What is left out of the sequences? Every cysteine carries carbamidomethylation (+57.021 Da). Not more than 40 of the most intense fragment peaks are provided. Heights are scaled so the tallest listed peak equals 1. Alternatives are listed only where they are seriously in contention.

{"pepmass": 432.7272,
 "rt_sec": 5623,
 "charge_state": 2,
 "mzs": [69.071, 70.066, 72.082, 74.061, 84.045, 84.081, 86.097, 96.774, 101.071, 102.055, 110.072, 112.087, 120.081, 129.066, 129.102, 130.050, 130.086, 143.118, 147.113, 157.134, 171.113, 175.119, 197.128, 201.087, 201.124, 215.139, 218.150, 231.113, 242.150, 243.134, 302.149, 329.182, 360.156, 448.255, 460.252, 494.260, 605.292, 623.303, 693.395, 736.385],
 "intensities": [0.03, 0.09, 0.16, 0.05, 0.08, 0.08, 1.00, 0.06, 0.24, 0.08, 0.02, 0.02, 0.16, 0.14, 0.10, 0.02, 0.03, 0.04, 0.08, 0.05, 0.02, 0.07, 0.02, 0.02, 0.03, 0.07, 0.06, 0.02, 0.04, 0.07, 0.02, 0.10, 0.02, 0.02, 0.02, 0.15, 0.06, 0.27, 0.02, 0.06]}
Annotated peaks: y1+ at 147.113, y2+ at 218.150, y4+ at 494.260, y5+ at 623.303, y6+ at 736.385, b2+ at 129.066, b3+ at 242.150, y1-H2O+ at 129.102, y1-NH3+ at 130.086, y2-NH3+ at 201.124, y3-H2O+ at 329.182, y5-H2O+ at 605.292, a2+ at 101.071, internal-T(fo)A at 201.087, internal-IE-CO at 215.139, internal-IE at 243.134, Imm-E-H2O at 84.045, Imm-K-NH3 at 84.081, Imm-L/I at 86.097, Imm-E at 102.055, Imm-F at 120.081
Proposed peptide: GAIEFT(fo)AK, strong
Mods: formylation on T6
Calculated mass: 863.4389 Da
Mass error: +1.1 ppm
Explained intensity: 79%
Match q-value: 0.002
Observed mass: 863.440 Da
Order not fixed by the main ion series: G1-A2, F5-T6

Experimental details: Sample conditions: organism: Synechococcus; treatment: cyanophage infection. Enzymatic digestion was performed using trypsin. The mass spectrometer used was Q Exactive, with HCD as the fragmentation method.